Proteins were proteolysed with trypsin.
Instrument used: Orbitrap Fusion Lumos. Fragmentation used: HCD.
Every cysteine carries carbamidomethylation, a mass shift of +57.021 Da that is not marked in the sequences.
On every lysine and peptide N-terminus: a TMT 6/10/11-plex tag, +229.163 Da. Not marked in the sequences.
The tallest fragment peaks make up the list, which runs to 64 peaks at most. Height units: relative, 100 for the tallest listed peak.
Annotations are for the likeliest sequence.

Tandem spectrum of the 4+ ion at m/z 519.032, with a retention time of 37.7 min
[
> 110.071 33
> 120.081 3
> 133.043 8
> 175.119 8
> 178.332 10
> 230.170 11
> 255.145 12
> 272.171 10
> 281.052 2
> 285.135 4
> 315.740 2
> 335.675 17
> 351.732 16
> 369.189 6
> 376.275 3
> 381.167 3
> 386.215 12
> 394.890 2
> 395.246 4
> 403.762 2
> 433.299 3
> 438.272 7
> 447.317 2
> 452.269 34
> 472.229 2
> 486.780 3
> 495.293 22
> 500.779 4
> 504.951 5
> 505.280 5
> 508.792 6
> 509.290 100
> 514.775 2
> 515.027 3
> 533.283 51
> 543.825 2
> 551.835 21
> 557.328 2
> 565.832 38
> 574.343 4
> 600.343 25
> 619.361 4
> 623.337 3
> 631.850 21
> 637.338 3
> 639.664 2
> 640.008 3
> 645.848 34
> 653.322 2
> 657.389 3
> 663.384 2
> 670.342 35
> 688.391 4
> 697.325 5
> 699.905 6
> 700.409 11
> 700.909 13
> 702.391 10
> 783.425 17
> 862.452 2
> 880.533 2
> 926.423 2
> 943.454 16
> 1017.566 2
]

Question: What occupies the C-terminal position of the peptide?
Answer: Arginine (R).

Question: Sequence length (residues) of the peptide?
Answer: 13 amino acid residues.

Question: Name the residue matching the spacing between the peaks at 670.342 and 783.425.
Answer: The separation is 113.083, consistent with leucine or isoleucine (L/I) at residue mass 113.084.

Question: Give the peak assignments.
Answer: 110.071 imm. H, 120.081 imm. F, 133.043 imm. C(cam), 175.119 y1, 230.170 intact tag, 255.145 y2-NH3, 272.171 y2, 285.135 int. HF, 335.675 y5++, 351.732 b2++, 369.189 y3-NH3, 386.215 y3, 395.246 b3++, 452.269 b4++, 472.229 y7++, 500.779 b5-NH3++, 509.290 b5++, 514.775 precursor-NH3++++, 515.027 precursor-NH3++++ iso1, 533.283 y4, 565.832 b6++, 637.338 b7-NH3++, 645.848 b7++, 653.322 y5-NH3, 670.342 y5, 702.391 b8++, 783.425 y6, 926.423 y7-NH3, 943.454 y7, 1017.566 b5

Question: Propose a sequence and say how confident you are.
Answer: KDSNNLCLHFNPR
ID confidence: 0.99

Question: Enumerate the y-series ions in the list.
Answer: y1, y2, y3, y4, y5, y6 and y7.

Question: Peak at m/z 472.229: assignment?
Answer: m/z 472.229 is due to y7++, that is, the last 7 residues (CLHFNPR), charge 2+.

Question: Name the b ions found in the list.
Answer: b2, b3, b4, b5, b6, b7 and b8.

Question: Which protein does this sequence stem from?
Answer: Galectin-1 (LGALS1, P09382), residues 37 to 49.